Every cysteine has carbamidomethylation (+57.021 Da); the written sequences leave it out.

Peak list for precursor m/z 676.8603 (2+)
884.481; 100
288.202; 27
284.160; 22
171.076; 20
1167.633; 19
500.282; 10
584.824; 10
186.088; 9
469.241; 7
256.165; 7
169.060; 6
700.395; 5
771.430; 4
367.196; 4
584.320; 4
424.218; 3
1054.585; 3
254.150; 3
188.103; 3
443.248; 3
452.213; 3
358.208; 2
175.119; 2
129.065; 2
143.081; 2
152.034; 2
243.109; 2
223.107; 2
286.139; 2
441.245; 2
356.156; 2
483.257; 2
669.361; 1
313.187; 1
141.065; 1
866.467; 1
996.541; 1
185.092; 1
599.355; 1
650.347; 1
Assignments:
175.119,y1 +R
288.202,y2 +I
500.282,y4 +PD
599.355,y5 +V
700.395,y6 +T
771.430,y7 +A
884.481,y8 +P[Oxidation]
1054.585,y10 +GL
1167.633,y11 +P[Oxidation]
584.320,y11²⁺
186.088,b2 +GQ
356.156,b4 +P[Oxidation]G
469.241,b5 +L
483.257,y4-NH3
866.467,y8-H2O
169.060,b2-NH3
452.213,b5-NH3
441.245,a5
143.081,int(P[Oxidation]G-CO)
171.076,int(P[Oxidation]G)
185.092,int(P[Oxidation]A)
284.160,int(P[Oxidation]GL)
286.139,int(P[Oxidation]AT)
Leading candidate: GQP[Oxidation]GLP[Oxidation]ATVPDIR (high)
Molecular formula: C58H97N17O20
Precursor error: -2.6 ppm

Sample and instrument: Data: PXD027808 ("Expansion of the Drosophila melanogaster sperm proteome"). Origin (species): Drosophila melanogaster. Experimental condition: strain: w1118; material: sperm from seminal vesicles; time: 7 days old; medium: cornmeal medium. Digested with trypsin. The mass spectrometer used for acquisition was Q Exactive.